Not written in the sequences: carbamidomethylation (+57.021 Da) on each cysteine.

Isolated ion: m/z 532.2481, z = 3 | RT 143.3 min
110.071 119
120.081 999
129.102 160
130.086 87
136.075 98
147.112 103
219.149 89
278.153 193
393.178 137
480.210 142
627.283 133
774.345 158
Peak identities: 147.112 y1; 278.153 y2; 393.178 y3; 480.210 y4; 627.283 y5; 774.345 y6; 129.102 y1-H2O; 130.086 y1-NH3; 219.149 a2; 120.081 F immonium
Top hit: VFSQEMVFFSDMK
Estimated confidence: secure, 99%
Mods: none | Intensity explained: 91% | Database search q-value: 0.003

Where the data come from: Proteolysis was carried out with trypsin. Acquired on Q Exactive Plus.